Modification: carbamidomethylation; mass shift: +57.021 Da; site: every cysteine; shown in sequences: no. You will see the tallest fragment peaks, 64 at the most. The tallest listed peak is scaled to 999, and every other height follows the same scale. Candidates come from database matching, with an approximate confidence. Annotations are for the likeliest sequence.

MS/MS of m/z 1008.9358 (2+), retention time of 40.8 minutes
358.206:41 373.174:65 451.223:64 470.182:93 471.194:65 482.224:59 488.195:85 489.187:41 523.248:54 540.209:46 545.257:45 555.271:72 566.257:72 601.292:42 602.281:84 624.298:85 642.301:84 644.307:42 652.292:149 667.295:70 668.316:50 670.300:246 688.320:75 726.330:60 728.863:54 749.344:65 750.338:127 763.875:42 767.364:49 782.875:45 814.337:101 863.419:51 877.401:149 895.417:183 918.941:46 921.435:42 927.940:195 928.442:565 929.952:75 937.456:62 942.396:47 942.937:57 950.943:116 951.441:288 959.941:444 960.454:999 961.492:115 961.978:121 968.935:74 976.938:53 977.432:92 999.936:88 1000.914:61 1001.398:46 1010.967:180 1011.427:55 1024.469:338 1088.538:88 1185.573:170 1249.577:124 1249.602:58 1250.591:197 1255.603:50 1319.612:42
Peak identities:
451.223,y(3) +FER
566.257,y(4) +D
667.295,y(5) +T
814.337,y(6) +M[+15.9949]
1024.469,y(8) +PL
1249.577,y(10) +PQ
373.174,b(3) +EKD
488.195,b(4) +D
601.292,b(5) +L
750.338,y(6)-CH4SO
863.419,y(7)-CH4SO
1185.573,y(10)-CH4SO
470.182,b(4)-H2O
670.300,b(6)-H3PO4
767.364,b(7)-H3PO4
895.417,b(8)-H3PO4
959.941,precursor-H3PO4^2
999.936,precursor-H2O^2
Possible sequences:
1. EKDDLS[+79.9663]PQPLM[+15.9949]TDFER, firm, 99%
Molecular formula: C82H130N21O34PS
Calculated monoisotopic mass: 2015.8547 Da
Mass error: +1.1 ppm
Explained intensity: 32%
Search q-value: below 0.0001
Source protein: Intermembrane lipid transfer protein VPS13D (VPS13D, Q5THJ4)
Taxon: Homo sapiens
Observed mass: 2015.857 Da
Order not fixed by the main ion series: E1-D3, P7-Q8, P9-L10, F14-R16

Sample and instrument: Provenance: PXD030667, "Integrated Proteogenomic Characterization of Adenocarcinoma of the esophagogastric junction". The material is from Homo sapiens. Proteolysis: trypsin. The data come from autoflex.